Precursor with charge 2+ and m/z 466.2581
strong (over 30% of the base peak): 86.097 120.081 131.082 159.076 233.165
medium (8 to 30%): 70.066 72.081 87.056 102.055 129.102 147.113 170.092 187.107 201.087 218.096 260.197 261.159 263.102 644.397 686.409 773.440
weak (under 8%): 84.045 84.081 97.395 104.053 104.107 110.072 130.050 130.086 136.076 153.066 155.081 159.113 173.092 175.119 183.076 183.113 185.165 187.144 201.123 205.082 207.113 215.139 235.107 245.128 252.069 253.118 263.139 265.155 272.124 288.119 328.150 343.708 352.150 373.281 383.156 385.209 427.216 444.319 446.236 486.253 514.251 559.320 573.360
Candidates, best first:
1. SAEAEALLK 0.99
Modifications: none
Formula: C40H70N10O15
Mass error: -0.6 ppm
Bonds covered: 7 of 8
Protein match: Saccharopine dehydrogenase [NAD(+), L-lysine-forming] (PLOB_00028630, A0ABN8RYA3)
Position in protein: 587-595
Protein's organism: Porites lobata
Precursor neutral mass: 930.502 Da
Assignments:
- 84.045: imm. E-H2O
- 84.081: imm. K-NH3
- 86.097: imm. L/I
- 102.055: imm. E
- 129.102: y1-H2O
- 130.086: y1-NH3
- 131.082: a2
- 147.113: y1
- 159.076: b2
- 173.092: int(AE-CO)
- 183.076: int(AE-H2O)
- 201.087: int(AE)
- 260.197: y2
- 272.124: int(AEA)
- 288.119: b3
- 373.281: y3
- 385.209: int(AEAL)
- 444.319: y4
- 573.360: y5
- 644.397: y6
- 773.440: y7

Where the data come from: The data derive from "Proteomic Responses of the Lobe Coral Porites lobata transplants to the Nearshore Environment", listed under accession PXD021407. The sample was sourced from Porites lobata. Recorded for this sample: material: coral fragment; extract: host S9 post-mitochondrial protein fraction, tryptic digest. Digestion enzyme: trypsin. How were the spectra acquired? On Q Exactive, using HCD.